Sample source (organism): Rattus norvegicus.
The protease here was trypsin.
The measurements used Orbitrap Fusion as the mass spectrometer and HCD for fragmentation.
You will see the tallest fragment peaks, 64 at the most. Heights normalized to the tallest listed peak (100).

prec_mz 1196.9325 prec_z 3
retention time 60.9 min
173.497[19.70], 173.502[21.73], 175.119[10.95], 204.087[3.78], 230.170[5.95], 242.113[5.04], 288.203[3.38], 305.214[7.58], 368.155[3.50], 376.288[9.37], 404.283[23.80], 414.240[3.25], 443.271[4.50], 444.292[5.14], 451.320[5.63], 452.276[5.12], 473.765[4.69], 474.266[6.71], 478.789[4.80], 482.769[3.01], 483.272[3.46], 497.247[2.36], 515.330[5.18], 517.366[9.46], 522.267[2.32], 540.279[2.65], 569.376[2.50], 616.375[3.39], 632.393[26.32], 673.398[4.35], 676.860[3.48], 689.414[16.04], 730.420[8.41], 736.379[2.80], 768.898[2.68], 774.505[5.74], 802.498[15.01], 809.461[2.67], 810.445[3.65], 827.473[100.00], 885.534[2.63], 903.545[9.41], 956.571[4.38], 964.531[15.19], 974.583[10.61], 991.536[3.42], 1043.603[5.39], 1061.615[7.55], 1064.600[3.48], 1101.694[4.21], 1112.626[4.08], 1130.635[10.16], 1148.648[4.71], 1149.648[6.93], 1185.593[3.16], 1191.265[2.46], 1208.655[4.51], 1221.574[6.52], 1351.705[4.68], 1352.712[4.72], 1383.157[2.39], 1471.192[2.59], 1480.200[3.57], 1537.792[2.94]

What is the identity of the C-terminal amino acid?
R (arginine).

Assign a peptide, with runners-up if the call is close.
1. [TMTpro]-VLDGLTASSPGSGSSSGSNSGGAGSGSVHPGGTAGVLR (0.99)

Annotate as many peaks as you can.
y1 = 175.119, SPG internal = 242.113, y2 = 288.203, tag ion = 305.214, a1 = 376.288, b1 = 404.283, y9++ = 414.240, y4 = 444.292, y10-H2O++ = 473.765, y10++ = 482.769, y10++ 13C = 483.272, y5 = 515.330, b2 = 517.366, y6 = 616.375, b3 = 632.393, y7 = 673.398, b4 = 689.414, y8 = 730.420, y18++ = 768.898, a5 = 774.505, b5 = 802.498, y9-H2O = 809.461, y9-NH3 = 810.445, y9 = 827.473, b6-H2O = 885.534, b6 = 903.545, b7-H2O = 956.571, y10 = 964.531, b7 = 974.583, b8-H2O = 1043.603, b8 = 1061.615, b9-H2O = 1130.635, b9 = 1148.648, precursor-NH3+++ = 1191.265, y15 = 1351.705, y15 13C = 1352.712

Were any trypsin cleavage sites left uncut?
No.

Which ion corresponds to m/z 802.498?
The ion at m/z 802.498 is b5, corresponding to the first 5 residues (VLDGL), charge 1+.